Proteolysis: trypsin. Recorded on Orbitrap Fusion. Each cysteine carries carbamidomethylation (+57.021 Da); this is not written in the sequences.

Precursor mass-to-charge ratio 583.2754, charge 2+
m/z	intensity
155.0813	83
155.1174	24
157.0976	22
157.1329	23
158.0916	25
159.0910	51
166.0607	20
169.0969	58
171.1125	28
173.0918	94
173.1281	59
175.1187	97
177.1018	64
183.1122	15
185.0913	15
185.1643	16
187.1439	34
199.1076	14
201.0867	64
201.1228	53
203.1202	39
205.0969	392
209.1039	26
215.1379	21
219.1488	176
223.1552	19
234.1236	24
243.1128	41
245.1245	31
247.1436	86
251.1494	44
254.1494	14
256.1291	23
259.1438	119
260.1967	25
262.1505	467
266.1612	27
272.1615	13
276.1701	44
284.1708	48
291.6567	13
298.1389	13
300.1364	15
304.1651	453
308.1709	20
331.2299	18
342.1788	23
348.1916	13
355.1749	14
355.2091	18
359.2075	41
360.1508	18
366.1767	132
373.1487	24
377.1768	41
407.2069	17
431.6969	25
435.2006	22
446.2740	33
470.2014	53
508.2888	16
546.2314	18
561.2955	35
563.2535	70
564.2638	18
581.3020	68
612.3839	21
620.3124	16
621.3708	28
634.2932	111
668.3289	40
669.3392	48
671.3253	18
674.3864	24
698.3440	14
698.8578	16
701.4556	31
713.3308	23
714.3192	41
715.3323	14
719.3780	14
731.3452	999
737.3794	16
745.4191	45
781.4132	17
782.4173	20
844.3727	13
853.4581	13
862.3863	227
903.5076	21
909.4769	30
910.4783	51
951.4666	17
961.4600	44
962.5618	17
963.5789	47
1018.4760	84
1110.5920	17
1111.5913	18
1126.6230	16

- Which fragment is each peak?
  175.1187  y1+ +R
262.1505  y2+ +S
377.1768  y3+ +D
563.2535  y4+ +W
634.2932  y5+ +A
731.3452  y6+ +P
366.1767  y6++
862.3863  y7+ +M
431.6969  y7++
961.4600  y8+ +V
1018.4760  y9+ +G
205.0969  b2+ +FG
304.1651  b3+ +V
435.2006  b4+ +M
158.0916  y1-NH3+
245.1245  y2-NH3+
360.1508  y3-NH3+
546.2314  y4-NH3+
713.3308  y6-H2O+
714.3192  y6-NH3+
844.3727  y7-H2O+
177.1018  a2+
276.1701  a3+
157.0976  internal GV
169.0969  internal PA
300.1364  internal MPA
355.1749  internal PAW
373.1487  internal AWD
470.2014  internal PAWD
159.0910  imm W

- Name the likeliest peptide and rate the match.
  FGVMPAWDSR (confidence 0.99)